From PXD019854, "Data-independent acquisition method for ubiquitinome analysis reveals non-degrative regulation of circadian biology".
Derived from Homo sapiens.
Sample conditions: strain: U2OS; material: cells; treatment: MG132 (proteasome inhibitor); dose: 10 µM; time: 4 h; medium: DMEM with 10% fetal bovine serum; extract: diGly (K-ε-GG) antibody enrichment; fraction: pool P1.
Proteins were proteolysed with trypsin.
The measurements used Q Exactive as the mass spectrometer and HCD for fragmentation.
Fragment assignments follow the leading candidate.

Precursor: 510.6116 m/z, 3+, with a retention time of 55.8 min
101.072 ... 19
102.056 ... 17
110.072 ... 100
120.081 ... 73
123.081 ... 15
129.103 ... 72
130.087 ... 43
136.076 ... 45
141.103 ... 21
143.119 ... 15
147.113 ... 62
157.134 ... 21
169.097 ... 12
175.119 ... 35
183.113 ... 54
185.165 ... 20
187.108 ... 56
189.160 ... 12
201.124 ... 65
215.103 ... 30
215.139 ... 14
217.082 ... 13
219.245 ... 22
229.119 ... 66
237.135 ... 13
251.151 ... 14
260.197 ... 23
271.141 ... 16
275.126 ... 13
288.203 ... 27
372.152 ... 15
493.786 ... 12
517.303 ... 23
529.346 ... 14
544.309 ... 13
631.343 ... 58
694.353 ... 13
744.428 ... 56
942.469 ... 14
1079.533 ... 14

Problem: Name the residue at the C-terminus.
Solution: Residue: lysine (K).

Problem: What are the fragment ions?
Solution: y1 +K at 147.113 | y2 +L at 260.197 | y4 +EQ at 517.303 | y5 +N at 631.343 | y6 +L at 744.428 | y7++ +K[GG] at 493.786 | y8++ +T at 544.309 | b2 +LD at 229.119 | y1-H2O at 129.103 | y1-NH3 at 130.087 | a2 at 201.124 | internal NEQ at 372.152 | immonium Q at 101.072 | immonium E at 102.056

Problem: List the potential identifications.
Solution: LDVDTK[GG]LNEQLK
Confidence in the match: high